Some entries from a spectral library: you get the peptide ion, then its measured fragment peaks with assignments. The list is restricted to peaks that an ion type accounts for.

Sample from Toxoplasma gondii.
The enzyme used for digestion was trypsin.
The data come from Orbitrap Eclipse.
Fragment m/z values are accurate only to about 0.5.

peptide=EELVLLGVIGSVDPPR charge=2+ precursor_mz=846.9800
mz[175.14] = 417 (y(1)+); mz[259.05] = 304 (b(2)+); mz[369.26] = 999 (y(3)+); mz[370.19] = 298 (y(3)+ M+1); mz[372.09] = 344 (b(3)+)
mz[727.48] = 505 (y(7)+); mz[754.68] = 397 (b(7)+); mz[840.54] = 364 (y(8)+); mz[996.74] = 668 (y(10)+); mz[997.72] = 413 (y(10)+ M+1)
mz[1109.70] = 520 (y(11)+); mz[1222.84] = 392 (y(12)+); mz[1223.82] = 341 (y(12)+ M+1)
Estimated confidence: 0.99

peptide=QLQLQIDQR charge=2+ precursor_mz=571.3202
mz[86.00] = 640 (imm L/I); mz[101.07] = 500 (a(1)+); mz[157.07] = 373 (y(1)-H2O+); mz[175.16] = 673 (y(1)+); mz[214.06] = 324 (a(2)+)
mz[225.15] = 222 (b(2)-NH3+); mz[242.09] = 363 (b(2)+); mz[286.09] = 373 (y(2)-NH3+); mz[303.08] = 999 (y(2)+); mz[353.26] = 737 (b(3)-NH3+)
mz[418.34] = 402 (y(3)+); mz[531.20] = 560 (y(4)+); mz[562.31] = 670 (precursor-H2O++); mz[659.35] = 719 (y(5)+); mz[660.41] = 332 (y(5)+ M+1)
mz[772.45] = 551 (y(6)+); mz[821.60] = 265 (b(7)-H2O+); mz[883.44] = 272 (y(7)-NH3+); mz[900.61] = 398 (y(7)+); mz[901.55] = 222 (y(7)+ M+1)
Estimated confidence: 0.99

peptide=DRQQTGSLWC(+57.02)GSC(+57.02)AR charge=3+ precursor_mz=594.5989
mz[159.07] = 636 (imm W); mz[175.16] = 137 (y(1)+); mz[550.29] = 529 (y(5)+); mz[551.28] = 195 (y(5)+ M+1); mz[577.32] = 206 (y(10)++)
mz[629.35] = 241 (b(5)+); mz[686.37] = 144 (b(6)+); mz[710.37] = 999 (y(6)+); mz[711.34] = 337 (y(6)+ M+1); mz[773.50] = 310 (b(7)+)
mz[886.57] = 517 (b(8)+); mz[887.57] = 267 (b(8)+ M+1); mz[896.40] = 277 (y(7)+); mz[897.43] = 201 (y(7)+ M+1)
Estimated confidence: 0.99